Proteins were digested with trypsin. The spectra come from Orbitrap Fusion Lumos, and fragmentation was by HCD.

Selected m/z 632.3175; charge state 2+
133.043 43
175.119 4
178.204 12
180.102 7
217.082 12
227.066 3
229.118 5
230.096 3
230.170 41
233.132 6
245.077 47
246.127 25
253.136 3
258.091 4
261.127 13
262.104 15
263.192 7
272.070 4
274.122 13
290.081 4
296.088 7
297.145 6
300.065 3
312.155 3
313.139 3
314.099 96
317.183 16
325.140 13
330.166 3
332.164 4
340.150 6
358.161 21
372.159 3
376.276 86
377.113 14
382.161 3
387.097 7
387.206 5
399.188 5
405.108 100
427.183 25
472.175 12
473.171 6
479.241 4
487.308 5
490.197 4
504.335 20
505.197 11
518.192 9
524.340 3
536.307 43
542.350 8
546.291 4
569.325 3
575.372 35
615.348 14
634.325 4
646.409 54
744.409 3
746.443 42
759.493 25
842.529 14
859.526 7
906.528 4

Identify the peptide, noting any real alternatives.
DEC[Carbamidomethyl]LLPC[Carbamidomethyl]K[TMT6plex]
Reliability: near certain
Other candidates: none

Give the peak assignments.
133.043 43 imm C(cam)
175.119 4 ?
178.204 12 ?
180.102 7 ?
217.082 12 a(2)
227.066 3 b(2)-H2O
229.118 5 ?
230.096 3 ?
230.170 41 whole tag
233.132 6 ?
245.077 47 b(2)
246.127 25 ?
253.136 3 ?
258.091 4 ?
261.127 13 ?
262.104 15 ?
263.192 7 ?
272.070 4 ?
274.122 13 ?
290.081 4 ?
296.088 7 ?
297.145 6 ?
300.065 3 ?
312.155 3 ?
313.139 3 ?
314.099 96 ?
317.183 16 ?
325.140 13 ?
330.166 3 ?
332.164 4 ?
340.150 6 ?
358.161 21 ?
372.159 3 ?
376.276 86 y(1)
377.113 14 a(3)
382.161 3 ?
387.097 7 b(3)-H2O
387.206 5 int. C[Carbamidomethyl]LL
399.188 5 ?
405.108 100 b(3)
427.183 25 ?
472.175 12 ?
473.171 6 ?
479.241 4 ?
487.308 5 ?
490.197 4 a(4)
504.335 20 ?
505.197 11 ?
518.192 9 b(4)
524.340 3 ?
536.307 43 y(2)
542.350 8 ?
546.291 4 ?
569.325 3 ?
575.372 35 ?
615.348 14 y(3)-H2O
634.325 4 ?
646.409 54 ?
744.409 3 ?
746.443 42 y(4)
759.493 25 ?
842.529 14 ?
859.526 7 y(5)
906.528 4 ?